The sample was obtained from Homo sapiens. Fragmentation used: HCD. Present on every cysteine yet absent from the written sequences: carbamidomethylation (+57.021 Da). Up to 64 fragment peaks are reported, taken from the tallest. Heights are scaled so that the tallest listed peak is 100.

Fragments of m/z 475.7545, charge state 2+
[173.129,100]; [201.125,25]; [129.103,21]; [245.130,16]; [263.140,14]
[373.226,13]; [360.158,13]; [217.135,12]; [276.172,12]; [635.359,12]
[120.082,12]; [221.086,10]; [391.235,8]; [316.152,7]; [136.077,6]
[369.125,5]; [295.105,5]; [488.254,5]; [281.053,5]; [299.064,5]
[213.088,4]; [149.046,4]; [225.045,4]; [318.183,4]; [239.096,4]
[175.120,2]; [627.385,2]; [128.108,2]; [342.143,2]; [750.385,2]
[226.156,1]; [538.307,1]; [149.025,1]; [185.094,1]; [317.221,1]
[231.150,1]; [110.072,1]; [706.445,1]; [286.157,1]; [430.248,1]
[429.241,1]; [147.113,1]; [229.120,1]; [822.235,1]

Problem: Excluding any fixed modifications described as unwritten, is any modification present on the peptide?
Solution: Nope.

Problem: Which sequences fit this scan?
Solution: SLDPFKPF - 99%

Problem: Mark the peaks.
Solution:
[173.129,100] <a2>; [201.125,25] <b2>; [129.103,21] <?>; [245.130,16] <y2-H2O>; [263.140,14] <y2>
[373.226,13] <y3-H2O>; [360.158,13] <internal DPF>; [217.135,12] <?>; [276.172,12] <internal FK>; [635.359,12] <y5>
[120.082,12] <immonium F>; [221.086,10] <?>; [391.235,8] <y3>; [316.152,7] <b3>; [136.077,6] <?>
[369.125,5] <?>; [295.105,5] <?>; [488.254,5] <internal DPFK>; [281.053,5] <?>; [299.064,5] <?>
[213.088,4] <internal DP>; [149.046,4] <?>; [225.045,4] <?>; [318.183,4] <y5^2+>; [239.096,4] <?>
[175.120,2] <?>; [627.385,2] <?>; [128.108,2] <?>; [342.143,2] <?>; [750.385,2] <y6>
[226.156,1] <internal KP>; [538.307,1] <y4>; [149.025,1] <?>; [185.094,1] <internal DP-CO>; [317.221,1] <?>
[231.150,1] <?>; [110.072,1] <?>; [706.445,1] <?>; [286.157,1] <?>; [430.248,1] <?>
[429.241,1] <?>; [147.113,1] <?>; [229.120,1] <internal LD>; [822.235,1] <?>

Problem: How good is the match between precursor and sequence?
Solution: The m/z calculates to 475.7527, so the error is +3.7 ppm.

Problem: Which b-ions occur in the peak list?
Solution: b2 and b3.